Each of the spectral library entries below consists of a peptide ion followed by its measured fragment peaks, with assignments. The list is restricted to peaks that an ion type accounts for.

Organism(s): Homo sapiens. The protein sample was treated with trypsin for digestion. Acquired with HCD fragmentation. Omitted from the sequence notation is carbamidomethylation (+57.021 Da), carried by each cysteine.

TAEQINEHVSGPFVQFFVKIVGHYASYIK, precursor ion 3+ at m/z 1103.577
110.072, 207 [immonium H]
120.081, 245 [immonium F]
129.102, 538 [y1-H2O]
136.076, 194 [immonium Y]
145.097, 189 [a2]
147.113, 211 [y1]
173.092, 294 [b2]
258.109, 307 [int EQ]
260.196, 273 [y2]
302.132, 242 [b3]
430.193, 531 [b4]
510.295, 329 [y4]
543.276, 348 [b5]
581.331, 220 [y5]
639.863, 254 [y11^2]
744.393, 278 [y6]
755.373, 331 [b14^2]
786.364, 274 [b7]
819.393, 230 [b15^2]
881.456, 216 [y7]
892.938, 284 [b16^2]
893.436, 447 [b16^2 M+1]
895.428, 195 [a8]
923.423, 636 [b8]
938.470, 876 [y8]
1022.492, 787 [b9]
1037.543, 764 [y9]
1100.599, 225 [y19^2]
1109.526, 350 [b10]
1144.118, 605 [y20^2]
1144.617, 999 [y20^2 M+1]
1150.626, 689 [y10]
1166.543, 196 [b11]
1193.649, 314 [y21^2]
1194.154, 527 [y21^2 M+1]
1262.196, 362 [y22^2]
1278.722, 535 [y11]
1377.785, 384 [y12]
1383.723, 334 [y24^2]
1410.665, 194 [b13]
1509.743, 330 [b14]
1524.853, 206 [y13]
1637.792, 198 [b15]
P(correct): 99%

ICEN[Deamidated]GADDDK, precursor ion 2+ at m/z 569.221
102.055, 217 [immonium E]
129.066, 218 [int GA]
129.102, 403 [y1-H2O]
130.086, 184 [y1-NH3]
133.043, 230 [immonium C(cam)]
147.112, 416 [y1]
246.126, 345 [a2]
262.085, 156 [int CE-CO]
262.139, 347 [y2]
274.121, 710 [b2]
290.079, 272 [int CE]
377.164, 206 [y3]
403.162, 82 [b3]
492.191, 141 [y4]
503.674, 198 [y9-H2O^2]
512.679, 472 [y9^2]
563.225, 98 [y5]
620.249, 479 [y6]
735.277, 862 [y7]
846.307, 494 [y8-H2O]
864.319, 999 [y8]
1024.349, 563 [y9]
P(correct): 99%

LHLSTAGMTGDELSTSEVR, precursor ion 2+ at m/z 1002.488
110.071, 92 [immonium H]
175.118, 91 [y1]
223.155, 128 [a2]
251.149, 999 [b2]
274.186, 106 [y2]
346.224, 32 [b3-H2O]
364.233, 617 [b3]
433.255, 44 [b4-H2O]
451.265, 121 [b4]
490.260, 55 [y4]
534.302, 85 [b5-H2O]
552.313, 62 [b5]
591.314, 47 [y5]
605.344, 119 [b6-H2O]
623.350, 202 [b6]
678.341, 83 [y6]
680.371, 91 [b7]
783.419, 38 [a8]
791.428, 60 [y7]
811.409, 118 [b8]
877.414, 46 [y17^2]
912.459, 64 [b9]
920.465, 92 [y8]
936.945, 31 [y18-H2O^2]
945.947, 151 [y18^2]
1035.499, 35 [y9]
1084.499, 32 [b11]
1092.513, 170 [y10]
1193.560, 228 [y11]
1324.604, 91 [y12]
1326.631, 44 [b13]
1381.624, 349 [y13]
1452.661, 206 [y14]
1553.708, 137 [y15]
1640.740, 304 [y16]
1753.821, 273 [y17]
P(correct): 99%